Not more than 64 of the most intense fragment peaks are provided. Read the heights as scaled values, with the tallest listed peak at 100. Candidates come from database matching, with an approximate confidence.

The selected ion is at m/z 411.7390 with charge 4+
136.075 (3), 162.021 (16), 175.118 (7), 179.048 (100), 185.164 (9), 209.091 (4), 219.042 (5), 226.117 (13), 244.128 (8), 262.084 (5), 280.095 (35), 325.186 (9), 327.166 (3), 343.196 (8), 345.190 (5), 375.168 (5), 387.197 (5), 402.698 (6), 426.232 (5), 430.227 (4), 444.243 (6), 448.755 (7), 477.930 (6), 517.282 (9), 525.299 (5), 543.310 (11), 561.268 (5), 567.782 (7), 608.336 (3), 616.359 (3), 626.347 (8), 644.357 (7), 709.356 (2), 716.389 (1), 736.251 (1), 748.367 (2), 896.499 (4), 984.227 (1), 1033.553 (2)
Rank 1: LVGDILHGTGKAHAVR (prob. 90%)
Modified residues: none; Elemental formula: C72H122N24O20; Calculated mass: 1642.9267 Da; Error: +0.1 ppm; Explained intensity: 14%
Peak labels:
| m/z | ion |
|---|---|
| 175.118 | y(1) |
| 185.164 | a(2) |
| 345.190 | y(10)+++ |
| 448.755 | y(9)++ |
| 477.930 | y(14)+++ |
| 517.282 | y(10)++ |
| 716.389 | y(14)++ |
| 896.499 | y(9) |
| 1033.553 | y(10) |

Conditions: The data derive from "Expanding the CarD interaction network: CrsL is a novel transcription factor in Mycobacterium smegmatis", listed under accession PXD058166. Biological source: Mycolicibacterium smegmatis. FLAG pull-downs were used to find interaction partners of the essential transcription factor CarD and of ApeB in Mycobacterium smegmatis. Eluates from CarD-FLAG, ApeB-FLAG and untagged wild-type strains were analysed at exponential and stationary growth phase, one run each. Protein cleavage by trypsin. Measured on Orbitrap Fusion Lumos (HCD).